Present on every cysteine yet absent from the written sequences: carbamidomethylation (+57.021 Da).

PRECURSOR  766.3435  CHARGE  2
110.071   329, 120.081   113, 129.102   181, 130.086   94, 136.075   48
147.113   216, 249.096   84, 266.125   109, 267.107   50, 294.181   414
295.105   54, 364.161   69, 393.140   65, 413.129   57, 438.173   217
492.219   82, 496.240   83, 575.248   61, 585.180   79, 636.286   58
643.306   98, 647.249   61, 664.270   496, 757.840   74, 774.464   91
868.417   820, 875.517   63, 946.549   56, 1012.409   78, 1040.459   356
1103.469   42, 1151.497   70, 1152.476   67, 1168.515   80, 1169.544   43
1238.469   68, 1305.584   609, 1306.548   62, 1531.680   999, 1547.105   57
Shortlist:
#1 PEHQGDPQFSDFK: 99%
Modified residues: none; Chemical formula: C68H94N18O23; Calculated mass: 1530.6739 Da; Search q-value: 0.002; From protein: Type IX secretion system membrane protein PorP/SprF (Fjoh_3951, A5FCV6); Taxon: Flavobacterium johnsoniae; Observed mass: 1530.672 Da; Cleavage: one end was not made by the enzyme; Residues the ladder does not order: P1-E2, G5-D6, P7-Q8, S10-D11
Fragment assignments:
147.113	y1
294.181	y2
496.240	y4
643.306	y5
868.417	y7
1040.459	y9
1168.515	y10
1305.584	y11
364.161	b3
492.219	b4
664.270	b6
129.102	y1-H2O
130.086	y1-NH3
1151.497	y10-NH3
647.249	b6-NH3
1531.680	precursor
249.096	internal EH-H2O
266.125	internal HQ
267.107	internal EH
438.173	internal HQGD
575.248	internal PQFSD
110.071	immonium H
120.081	immonium F

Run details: Derived from Flavobacterium johnsoniae. Sample details: strain: CJ1827 (streptomycin-resistant derivative of ATCC 17061); material: cell lysate; medium: Casitone Yeast Extract (CYE); extract: anti-GFP co-immunoprecipitation after DSSO cross-linking. Proteins were cut into peptides with trypsin. The mass spectrometer was Q Exactive Plus. Processing: isotope clusters collapsed and converted to charge 1; other peaks left as measured.